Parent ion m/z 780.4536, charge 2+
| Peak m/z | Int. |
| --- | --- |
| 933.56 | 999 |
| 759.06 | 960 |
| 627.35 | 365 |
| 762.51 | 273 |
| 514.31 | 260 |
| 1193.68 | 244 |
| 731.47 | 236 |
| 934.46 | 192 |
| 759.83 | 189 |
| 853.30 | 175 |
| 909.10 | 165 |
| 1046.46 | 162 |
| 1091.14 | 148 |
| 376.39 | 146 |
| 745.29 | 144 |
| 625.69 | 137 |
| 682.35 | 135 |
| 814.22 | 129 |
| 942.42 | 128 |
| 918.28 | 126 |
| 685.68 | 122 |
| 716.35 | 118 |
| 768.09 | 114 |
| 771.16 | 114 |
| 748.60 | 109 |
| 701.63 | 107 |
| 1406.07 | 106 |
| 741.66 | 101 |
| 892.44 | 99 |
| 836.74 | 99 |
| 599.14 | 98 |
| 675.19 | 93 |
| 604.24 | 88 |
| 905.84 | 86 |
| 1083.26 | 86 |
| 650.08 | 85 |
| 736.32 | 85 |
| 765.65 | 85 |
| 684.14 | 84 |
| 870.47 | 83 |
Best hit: (tmt)-HFLPEMLSK(tmt) - 0.99
Mods: a TMT 6/10/11-plex tag on the N-terminus and a TMT 6/10/11-plex tag on K9
Molecular formula: C67[13C]8H120N14[15N]2O17S
Protein match: Eukaryotic translation initiation factor 4 gamma 2 (EIF4G2, P78344)
Protein positions: 576-584
Taxon: Homo sapiens
Measured neutral mass: 1558.893 Da
Order taken from the database: P4-S8
Labelled peaks: 376.39 y1+, 933.56 y6+, 1193.68 y8+, 514.31 b2+, 627.35 b3+, 934.46 y6+ iso1

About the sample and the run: The sample was prepared from Homo sapiens. Conditions of this sample: fraction: 2. Proteolysis: trypsin. Measured on Orbitrap Fusion Lumos (CID). Low-resolution MS/MS; allow 0.5 m/z on fragment masses.